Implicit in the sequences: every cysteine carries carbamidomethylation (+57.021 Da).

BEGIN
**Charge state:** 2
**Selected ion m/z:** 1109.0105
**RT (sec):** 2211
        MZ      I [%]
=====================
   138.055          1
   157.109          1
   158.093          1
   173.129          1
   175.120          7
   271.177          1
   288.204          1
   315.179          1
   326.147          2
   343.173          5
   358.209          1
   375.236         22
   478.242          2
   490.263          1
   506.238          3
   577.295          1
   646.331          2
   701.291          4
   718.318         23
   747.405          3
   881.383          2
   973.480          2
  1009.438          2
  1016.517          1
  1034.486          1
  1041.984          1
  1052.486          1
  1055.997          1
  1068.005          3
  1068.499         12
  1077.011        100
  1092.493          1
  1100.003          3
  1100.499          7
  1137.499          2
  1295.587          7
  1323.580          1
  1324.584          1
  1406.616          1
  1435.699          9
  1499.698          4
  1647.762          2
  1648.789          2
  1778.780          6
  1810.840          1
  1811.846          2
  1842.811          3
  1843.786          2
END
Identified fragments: {"y1-18": 157.109, "y1-17": 158.093, "y1": 175.120, "y2-17": 271.177, "y2": 288.204, "a3": 315.179, "b3-17": 326.147, "b3": 343.173, "y3-17": 358.209, "y3": 375.236, "a4": 478.242, "y4": 490.263, "b4": 506.238, "y5": 577.295, "b6-17": 701.291, "b6": 718.318, "y7": 747.405, "b7": 881.383, "b8": 1009.438, "y9-64": 1016.517, "precursor-64^2": 1077.011, "precursor-18^2": 1100.003, "precursor-17^2": 1100.499, "b9": 1137.499, "a10": 1295.587, "b10": 1323.580, "b10 13C": 1324.584, "b11-64": 1406.616, "y12-64": 1435.699, "y12": 1499.698, "b15-64": 1778.780, "y15-64": 1810.840, "y15-64 13C": 1811.846}
Proposed peptides:
1) RGEYPDYQQWM[Oxidation]GLSDSIR (secure)
Modified residues: oxidation on M11 | Molecular formula: C96H141N27O32S | Theoretical neutral mass: 2215.9957 Da | Mass error: +4.9 ppm | Explained intensity: 87% | Cleavages seen: 13 of 17 | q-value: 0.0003

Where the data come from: Taxon: Homo sapiens. Experimental condition: material: lens fiber cells; extract: urea-insoluble fraction. Protease: trypsin. The mass spectrometer used was Q Exactive, with HCD as the fragmentation method.